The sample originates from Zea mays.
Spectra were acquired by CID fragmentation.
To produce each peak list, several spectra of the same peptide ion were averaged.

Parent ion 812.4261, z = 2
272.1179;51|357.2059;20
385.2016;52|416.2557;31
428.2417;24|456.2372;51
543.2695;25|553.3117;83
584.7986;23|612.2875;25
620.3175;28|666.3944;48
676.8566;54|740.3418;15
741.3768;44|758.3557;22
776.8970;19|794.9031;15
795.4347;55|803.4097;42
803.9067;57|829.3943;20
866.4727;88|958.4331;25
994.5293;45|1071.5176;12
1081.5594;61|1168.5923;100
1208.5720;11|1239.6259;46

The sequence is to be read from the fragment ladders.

The precursor at m/z 812.4261, charge 2+, has a neutral mass of 1622.838 Da.

y ladder, read from the C-terminal end, beginning with water plus a proton (19.018):
y 416.2557: +397.2379 = a stretch that the mass alone does not identify
y 553.3117: +137.0560 = H
y 666.3944: +113.0827 = L/I
y 795.4347: +129.0403 = E
y 866.4727: +71.0380 = A
y 994.5293: +128.0566 = Q
y 1081.5594: +87.0301 = S
y 1168.5923: +87.0329 = S
y 1239.6259: +71.0336 = A
End of the y ladder to MH+: 384.22 = a stretch that the mass alone does not identify

b-ion ladder, read starting at the N-terminus, from a single proton (1.007):
b 272.1179: +271.1106 = a mass that would fit D + R
b 385.2016: +113.0837 = L/I
b 456.2372: +71.0356 = A
b 543.2695: +87.0323 = S
b 758.3557: +215.0862 = a mass that would fit N + T, or Q + S
b 829.3943: +71.0386 = A
b 958.4331: +129.0388 = E
b 1071.5176: +113.0845 = L/I
b 1208.5720: +137.0544 = H
Going from the last b ion to the whole peptide (MH+ minus water): 397.26 = a stretch that the mass alone does not identify

From these steps alone: (271.1106 Da)LASSQAELH(397.2379 Da). Mass does not tell L from I, so L stands for either.

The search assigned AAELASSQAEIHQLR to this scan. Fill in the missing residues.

Gap 271.1106 -> AAE (271.117)
Gap 397.2379 -> QLR (397.244)
Its calculated mass is 1622.838 Da, and the precursor gives 1622.838.

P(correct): 99%
Annotation:
| m/z | ion |
|---|---|
| 272.12 | b3 |
| 357.21 | a4 |
| 385.20 | b4 |
| 416.26 | y3 |
| 428.24 | a5 |
| 456.24 | b5 |
| 543.27 | b6 |
| 553.31 | y4 |
| 584.80 | y10^2 |
| 612.29 | b7-H2O |
| 620.32 | y11^2 |
| 666.39 | y5 |
| 676.86 | y12^2 |
| 740.34 | b8-H2O |
| 741.38 | y13^2 |
| 758.36 | b8 |
| 776.90 | y14^2 |
| 795.43 | y6 |
| 803.41 | p-H2O^2 |
| 803.91 | p-NH3^2 |
| 829.39 | b9 |
| 866.47 | y7 |
| 958.43 | b10 |
| 994.53 | y8 |
| 1071.52 | b11 |
| 1081.56 | y9 |
| 1168.59 | y10 |
| 1208.57 | b12 |
| 1239.63 | y11 |